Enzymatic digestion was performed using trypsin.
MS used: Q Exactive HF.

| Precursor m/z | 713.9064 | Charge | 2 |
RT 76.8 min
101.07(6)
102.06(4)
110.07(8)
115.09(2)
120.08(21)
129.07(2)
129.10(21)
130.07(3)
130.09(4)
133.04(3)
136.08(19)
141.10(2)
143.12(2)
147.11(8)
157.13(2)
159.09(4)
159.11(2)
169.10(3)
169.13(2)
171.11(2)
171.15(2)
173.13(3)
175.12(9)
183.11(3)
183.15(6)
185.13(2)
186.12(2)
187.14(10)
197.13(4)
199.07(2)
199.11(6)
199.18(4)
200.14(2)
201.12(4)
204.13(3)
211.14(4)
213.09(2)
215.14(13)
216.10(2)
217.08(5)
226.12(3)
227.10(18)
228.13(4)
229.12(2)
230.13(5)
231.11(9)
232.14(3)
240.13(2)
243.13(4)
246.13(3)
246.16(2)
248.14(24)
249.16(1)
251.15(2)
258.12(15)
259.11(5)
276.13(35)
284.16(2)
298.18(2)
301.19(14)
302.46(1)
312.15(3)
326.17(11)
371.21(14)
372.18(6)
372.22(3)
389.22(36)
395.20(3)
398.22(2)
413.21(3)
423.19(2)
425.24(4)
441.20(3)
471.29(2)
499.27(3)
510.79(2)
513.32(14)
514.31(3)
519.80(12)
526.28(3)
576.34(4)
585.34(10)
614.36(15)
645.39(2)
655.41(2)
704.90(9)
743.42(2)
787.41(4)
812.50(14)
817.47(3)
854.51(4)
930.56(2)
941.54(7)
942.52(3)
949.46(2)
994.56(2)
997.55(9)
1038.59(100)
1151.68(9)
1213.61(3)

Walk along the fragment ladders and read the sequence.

The neutral mass calculated from the precursor m/z 713.9064 and charge 2+ is 1425.798 Da.

The y ladder begins at 19.018 (water plus a proton) and is read from the C-terminus:
y1 175.12: +156.10 = R
y2 232.14: +57.02 = G
y? 513.32: +281.18 = a stretch that the mass alone does not identify
y? 614.36: +101.04 = T
y? 812.50: +198.14 = tentatively V + V
y? 941.54: +129.04 = E
y? 1038.59: +97.05 = P
y? 1151.68: +113.09 = L/I
Last y -> MH+ (whole peptide): 275.13 = a gap that may be F + Q, or K + M(+15.99) (this step gives no order)

The b-ion series, read from the N-terminus, with a start of 1.007 (one proton):
b2 276.13: +275.12 = a gap that may be F + Q, or K + M(+15.99) (this step gives no order)
b3 389.22: +113.09 = L/I

These singly charged ions give only part of the sequence: [275.12 Da]LPE[198.14 Da]T[281.18 Da]GR. I and L are not distinguished.

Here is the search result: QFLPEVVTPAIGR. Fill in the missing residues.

Gap 275.12 -> QF (275.127)
Gap 198.14 -> VV (198.137)
Gap 281.18 -> PAI (281.174)
Its calculated mass is 1425.798 Da, and the precursor gives 1425.798.

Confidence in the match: very strong, 99%
What each peak is:
m/z 101.07: a1+
m/z 102.06: imm E
m/z 120.08: imm F
m/z 141.10: internal PA-CO
m/z 143.12: internal IG-CO
m/z 157.13: internal AI-CO
m/z 169.10: internal PA
m/z 171.11: internal IG
m/z 173.13: internal VT-CO
m/z 175.12: y1+
m/z 183.11: internal VT-H2O
m/z 183.15: internal LP-CO
m/z 185.13: internal AI
m/z 199.11: internal TP
m/z 201.12: internal VT
m/z 211.14: internal LP
m/z 227.10: internal PE
m/z 229.12: internal EV
m/z 232.14: y2+
m/z 248.14: a2+
m/z 258.12: b2-H2O+
m/z 259.11: b2-NH3+
m/z 276.13: b2+
m/z 298.18: internal VTP
m/z 326.17: internal PEV
m/z 371.21: b3-H2O+
m/z 389.22: b3+
m/z 425.24: internal PEVV
m/z 510.79: y10-H2O++
m/z 513.32: y5+
m/z 519.80: y10++
m/z 526.28: internal PEVVT
m/z 576.34: y11++
m/z 614.36: y6+
m/z 704.90: precursor-H2O++
m/z 812.50: y8+
m/z 941.54: y9+
m/z 1038.59: y10+
m/z 1151.68: y11+
Further peaks fit a co-eluting peptide: ELSEIAQAIVAPGK (2+), giving y1+ 147.11, y2+ 204.13, b2+ 243.13, y3+ 301.19, y4+ 372.22, y5+ 471.29, y7+ 655.41, y9+ 854.51